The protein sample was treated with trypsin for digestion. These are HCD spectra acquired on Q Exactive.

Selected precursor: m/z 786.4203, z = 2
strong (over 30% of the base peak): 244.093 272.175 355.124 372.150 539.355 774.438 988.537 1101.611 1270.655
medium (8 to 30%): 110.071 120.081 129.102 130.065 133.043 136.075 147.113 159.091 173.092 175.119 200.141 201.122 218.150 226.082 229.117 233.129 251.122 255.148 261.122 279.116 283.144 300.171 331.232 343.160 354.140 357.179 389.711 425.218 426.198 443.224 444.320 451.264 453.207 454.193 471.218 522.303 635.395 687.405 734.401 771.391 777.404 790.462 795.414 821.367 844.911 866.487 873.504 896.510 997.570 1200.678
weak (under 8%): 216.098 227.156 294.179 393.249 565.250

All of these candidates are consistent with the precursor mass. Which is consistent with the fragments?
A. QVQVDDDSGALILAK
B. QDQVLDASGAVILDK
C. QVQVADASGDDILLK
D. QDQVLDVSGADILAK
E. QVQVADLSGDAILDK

D: QDQVLDVSGADILAK. Matched b and y ion counts: 4 for A, 8 for B, 1 for C, 13 for D and 1 for E.

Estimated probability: 99%
Fragment matches: 355.124: b3-NH3, 988.537: y10, 1101.611: y11, 372.150: b3, 774.438: y8, 244.093: b2, 454.193: b4-NH3, 873.504: y9, 687.405: y7, 129.102: y1-H2O, 777.404: precursor-H2O²⁺, 200.141: y2-H2O, 1200.678: y12, 331.232: y3, 147.113: y1, 444.320: y4, 471.218: b4, 354.140: b3-H2O, 343.160: internal DQV, 229.117: internal LD, 218.150: y2, 201.122: y2-NH3, 443.224: a4, 453.207: b4-H2O, 357.179: internal GADI, 226.082: b2-H2O, 216.098: a2